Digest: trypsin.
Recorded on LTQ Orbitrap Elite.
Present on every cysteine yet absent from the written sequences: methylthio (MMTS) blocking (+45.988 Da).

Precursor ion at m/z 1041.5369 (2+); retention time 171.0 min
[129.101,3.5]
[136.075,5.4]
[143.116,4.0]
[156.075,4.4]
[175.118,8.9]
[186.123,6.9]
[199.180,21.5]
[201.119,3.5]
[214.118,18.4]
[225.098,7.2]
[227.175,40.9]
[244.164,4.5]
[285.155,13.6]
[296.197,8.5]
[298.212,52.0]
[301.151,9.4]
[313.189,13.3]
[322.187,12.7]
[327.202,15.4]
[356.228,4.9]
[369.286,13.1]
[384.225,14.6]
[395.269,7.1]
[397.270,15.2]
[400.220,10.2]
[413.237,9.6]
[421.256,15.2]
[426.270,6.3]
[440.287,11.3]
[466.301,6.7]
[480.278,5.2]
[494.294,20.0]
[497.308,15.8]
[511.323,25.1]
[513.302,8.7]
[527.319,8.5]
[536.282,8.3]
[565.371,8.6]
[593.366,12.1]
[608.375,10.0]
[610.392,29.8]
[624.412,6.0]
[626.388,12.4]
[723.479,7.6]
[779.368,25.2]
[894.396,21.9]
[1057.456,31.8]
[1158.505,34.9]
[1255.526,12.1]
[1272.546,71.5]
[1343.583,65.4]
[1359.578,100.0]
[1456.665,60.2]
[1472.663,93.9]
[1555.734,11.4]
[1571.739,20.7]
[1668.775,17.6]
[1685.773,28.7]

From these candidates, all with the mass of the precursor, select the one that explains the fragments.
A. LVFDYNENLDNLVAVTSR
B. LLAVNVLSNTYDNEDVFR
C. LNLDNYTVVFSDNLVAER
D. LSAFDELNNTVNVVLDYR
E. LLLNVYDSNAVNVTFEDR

B; LLAVNVLSNTYDNEDVFR. b and y ions matched to peaks: 1 for A, 18 for B, 1 for C, 2 for D and 2 for E.

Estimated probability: 90%
Fragment annotation: 136.075 is imm. Y | 175.118 is y1 | 186.123 is internal VN-CO | 199.180 is a2 | 214.118 is internal VN | 227.175 is b2 | 285.155 is internal AVN | 298.212 is b3 | 313.189 is internal VNV | 322.187 is y2 | 327.202 is internal NVL | 384.225 is internal AVNV | 421.256 is y3 | 426.270 is internal VNVL | 494.294 is b5-NH3 | 511.323 is b5 | 536.282 is y4 | 593.366 is b6-NH3 | 610.392 is b6 | 723.479 is b7 | 779.368 is y6 | 894.396 is y7 | 1057.456 is y8 | 1158.505 is y9 | 1255.526 is y10-NH3 | 1272.546 is y10 | 1359.578 is y11 | 1472.663 is y12 | 1571.739 is y13 | 1685.773 is y14